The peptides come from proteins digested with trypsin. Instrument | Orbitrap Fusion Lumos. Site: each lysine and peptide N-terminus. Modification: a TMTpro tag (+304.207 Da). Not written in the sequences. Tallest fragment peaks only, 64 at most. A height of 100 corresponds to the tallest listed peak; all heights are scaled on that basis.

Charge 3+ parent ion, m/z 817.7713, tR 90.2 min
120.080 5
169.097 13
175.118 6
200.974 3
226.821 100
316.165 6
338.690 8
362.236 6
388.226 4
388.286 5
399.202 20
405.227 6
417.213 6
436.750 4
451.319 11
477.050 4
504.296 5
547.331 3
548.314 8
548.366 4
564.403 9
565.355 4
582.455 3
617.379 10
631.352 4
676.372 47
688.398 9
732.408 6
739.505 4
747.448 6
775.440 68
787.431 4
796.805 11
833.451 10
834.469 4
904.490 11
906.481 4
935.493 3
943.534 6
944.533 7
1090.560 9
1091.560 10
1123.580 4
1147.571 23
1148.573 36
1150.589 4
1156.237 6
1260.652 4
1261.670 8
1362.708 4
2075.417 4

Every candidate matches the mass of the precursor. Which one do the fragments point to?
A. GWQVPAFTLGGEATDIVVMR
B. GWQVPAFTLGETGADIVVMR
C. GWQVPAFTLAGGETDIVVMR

Chosen: A (GWQVPAFTLGGEATDIVVMR).

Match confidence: 0.99
Fragment assignments: {"120.08": "imm. F", "169.10": "PA internal", "175.12": "y1", "316.17": "PAF internal", "362.24": "b1", "405.23": "y3", "417.21": "PAFT internal", "504.30": "y4", "548.31": "b2", "617.38": "y5", "676.37": "b3", "732.41": "y6", "747.45": "a4", "775.44": "b4", "833.45": "y7", "904.49": "y8", "943.53": "b6", "944.53": "b6 13C", "1090.56": "y10", "1091.56": "y10 13C", "1147.57": "y11", "1260.65": "y12"}